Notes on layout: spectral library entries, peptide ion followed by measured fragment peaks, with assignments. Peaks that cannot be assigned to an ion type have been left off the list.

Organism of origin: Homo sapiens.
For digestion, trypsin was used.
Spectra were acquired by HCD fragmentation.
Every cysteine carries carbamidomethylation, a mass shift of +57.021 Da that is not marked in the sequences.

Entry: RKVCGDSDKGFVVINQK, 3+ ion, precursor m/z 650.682
101.072		10 <imm. Q>
120.081		14 <imm. F>
129.103		100 <y1-H2O>
130.087		16 <y1-NH3>
147.114		21 <y1>
205.098		8 <internal GF>
243.109		11 <internal NQ>
257.162		13 <y2-H2O>
258.145		27 <y2-NH3>
275.172		11 <y2>
304.167		13 <internal GFV>
372.189		17 <y3-NH3>
384.274		9 <b3>
389.216		31 <y3>
403.238		9 <internal GFVV>
459.710		13 <b8++>
485.274		7 <y4-NH3>
502.300		25 <y4>
514.751		7 <b9-H2O++>
516.813		8 <y9++>
523.758		19 <b9++>
543.262		21 <b10-H2O++>
552.269		29 <b10++>
601.372		31 <y5>
625.803		26 <b11++>
645.009		12 <prec-NH3+++>
675.337		33 <b12++>
699.327		7 <b6-NH3>
700.438		24 <y6>
716.354		50 <b6>
724.872		27 <b13++>
725.372		28 <b13++ isotope>
781.414		11 <b14++>
803.387		8 <b7>
847.511		13 <y7>
900.404		8 <b8-H2O>
901.395		11 <b8-NH3>
904.530		37 <y8>
918.412		57 <b8>
1046.511		10 <b9>
Match probability: 99%

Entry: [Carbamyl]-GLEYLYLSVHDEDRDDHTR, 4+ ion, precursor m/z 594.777
102.056		14 <imm. E>
110.072		11 <imm. H>
136.076		100 <imm. Y>
173.129		8 <internal LS-CO>
175.119		18 <y1>
186.124		16 <a2>
201.124		21 <internal LS>
214.119		40 <b2>
215.140		11 <internal LE-CO>
243.134		15 <internal LE>
249.160		65 <internal YL-CO>
265.119		26 <internal EY-CO>
277.155		37 <internal YL>
293.114		17 <internal EY>
343.162		23 <b3>
388.188		8 <internal LEY-H2O>
406.197		9 <internal LEY>
413.226		38 <y3>
432.518		9 <y10+++>
494.551		11 <y12+++>
522.230		10 <y8++>
528.257		9 <y4>
532.246		16 <y13+++>
579.742		12 <y9++>
586.601		21 <y14+++>
648.273		37 <y10++>
655.295		18 <b16+++>
697.807		18 <y11++>
732.813		7 <y12-NH3++>
741.323		88 <y12++>
788.859		7 <y13-H2O++>
789.359		8 <b13++>
797.865		65 <y13++>
870.391		8 <y14-H2O++>
870.889		12 <y14-NH3++>
879.397		76 <y14++>
935.939		22 <y15++>
Match probability: 99%

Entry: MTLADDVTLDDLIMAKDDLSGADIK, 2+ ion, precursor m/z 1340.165
129.103		95 <y1-H2O>
147.114		17 <y1>
215.086		13 <b2-H2O>
233.096		13 <b2>
260.199		59 <y2>
328.169		42 <b3-H2O>
346.182		13 <b3>
415.183		19 <internal LADD>
590.315		17 <y6>
623.316		100 <y12-H2O++>
629.264		19 <b6-H2O>
703.400		20 <y7>
746.336		15 <b7>
818.432		22 <y8>
933.462		40 <y9>
967.493		17 <y18++>
1061.548		37 <y10>
1132.587		40 <y11>
1263.629		53 <y12>
1376.709		17 <y13>
1604.822		41 <y15>
Match probability: 99%